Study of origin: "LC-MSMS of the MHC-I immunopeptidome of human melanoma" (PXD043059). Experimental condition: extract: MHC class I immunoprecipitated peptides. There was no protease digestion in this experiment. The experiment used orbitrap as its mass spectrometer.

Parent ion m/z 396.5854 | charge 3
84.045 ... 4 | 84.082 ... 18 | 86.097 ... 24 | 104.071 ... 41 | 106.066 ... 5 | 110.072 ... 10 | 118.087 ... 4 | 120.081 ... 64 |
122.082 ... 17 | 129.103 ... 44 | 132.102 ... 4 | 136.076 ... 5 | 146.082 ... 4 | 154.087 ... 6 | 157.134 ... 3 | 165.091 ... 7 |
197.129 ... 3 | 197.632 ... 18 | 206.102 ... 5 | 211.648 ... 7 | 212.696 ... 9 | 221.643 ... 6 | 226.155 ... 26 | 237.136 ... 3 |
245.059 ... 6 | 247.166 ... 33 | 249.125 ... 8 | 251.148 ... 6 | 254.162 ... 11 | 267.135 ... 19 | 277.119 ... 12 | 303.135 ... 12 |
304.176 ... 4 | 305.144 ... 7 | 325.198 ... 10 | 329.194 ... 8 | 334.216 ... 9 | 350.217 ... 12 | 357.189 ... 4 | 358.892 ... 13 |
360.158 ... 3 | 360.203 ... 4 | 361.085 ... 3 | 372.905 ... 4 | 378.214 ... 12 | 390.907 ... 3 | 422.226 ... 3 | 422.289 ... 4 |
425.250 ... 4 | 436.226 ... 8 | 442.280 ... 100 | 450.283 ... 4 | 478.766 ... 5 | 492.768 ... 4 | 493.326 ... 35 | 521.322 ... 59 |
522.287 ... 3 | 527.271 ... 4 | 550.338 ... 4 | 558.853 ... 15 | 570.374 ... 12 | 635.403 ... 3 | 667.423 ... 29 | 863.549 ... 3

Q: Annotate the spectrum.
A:
| m/z | ion |
|---|---|
| 132.10 | y(1) |
| 442.28 | y(4) |
| 221.64 | y(4)++ |
| 570.37 | y(5) |
| 667.42 | y(6) |
| 334.22 | y(6)++ |
| 863.55 | y(8) |
| 558.85 | y(10)++ |
| 372.91 | y(10)+++ |
| 325.20 | b(3) |
| 521.32 | b(5) |
| 425.25 | y(4)-NH3 |
| 550.34 | y(10)-NH3++ |
| 493.33 | a(5) |
| 390.91 | p-NH3+++ |
| 450.28 | int(PRPV) |
| 84.08 | immonium K-NH3 |
| 86.10 | immonium L/I |

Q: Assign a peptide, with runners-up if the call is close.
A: APRPVPKPRGL 99%